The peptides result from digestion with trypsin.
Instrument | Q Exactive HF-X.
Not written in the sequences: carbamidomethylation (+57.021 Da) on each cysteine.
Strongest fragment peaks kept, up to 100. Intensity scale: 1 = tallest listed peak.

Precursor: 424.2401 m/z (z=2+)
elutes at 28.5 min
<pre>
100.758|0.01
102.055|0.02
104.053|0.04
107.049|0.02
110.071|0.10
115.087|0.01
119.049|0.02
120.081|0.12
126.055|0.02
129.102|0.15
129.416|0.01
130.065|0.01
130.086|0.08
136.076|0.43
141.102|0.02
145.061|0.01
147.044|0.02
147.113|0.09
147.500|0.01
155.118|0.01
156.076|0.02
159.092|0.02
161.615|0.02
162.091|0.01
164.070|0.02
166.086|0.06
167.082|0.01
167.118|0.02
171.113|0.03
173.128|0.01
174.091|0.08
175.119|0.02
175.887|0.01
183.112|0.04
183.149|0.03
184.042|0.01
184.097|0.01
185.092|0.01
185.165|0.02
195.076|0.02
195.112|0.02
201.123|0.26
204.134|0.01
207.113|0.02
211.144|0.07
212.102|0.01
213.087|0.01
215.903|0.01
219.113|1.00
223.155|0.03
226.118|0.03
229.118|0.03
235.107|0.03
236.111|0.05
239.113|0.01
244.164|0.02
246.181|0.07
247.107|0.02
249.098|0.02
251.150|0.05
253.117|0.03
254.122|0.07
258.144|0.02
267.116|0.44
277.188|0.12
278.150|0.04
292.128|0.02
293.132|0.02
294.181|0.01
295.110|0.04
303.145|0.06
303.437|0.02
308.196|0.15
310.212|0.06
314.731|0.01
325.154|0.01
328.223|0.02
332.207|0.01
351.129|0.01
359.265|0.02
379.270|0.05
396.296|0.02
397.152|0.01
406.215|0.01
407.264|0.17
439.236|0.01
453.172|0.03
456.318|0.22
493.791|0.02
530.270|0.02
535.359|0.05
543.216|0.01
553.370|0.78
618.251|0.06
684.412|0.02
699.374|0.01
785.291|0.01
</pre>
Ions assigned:
147.113 y1
246.181 y2
359.265 y3
456.318 y4
553.370 y5
277.188 y5++
684.412 y6
295.110 b2
129.102 y1-H2O
130.086 y1-NH3
267.116 a2
308.196 PPI internal
310.212 PIV internal
407.264 PPIV internal
439.236 MPPI internal
104.053 Imm-M
136.076 Imm-Y
Best hit: YMPPIVK (secure)
Modifications: none; Elemental formula: C41H66N8O9S; Calculated monoisotopic mass: 846.4673 Da; Mass error: -2.0 ppm; Bond coverage: 6 of 6; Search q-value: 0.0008; Order not fixed by the main ion series: none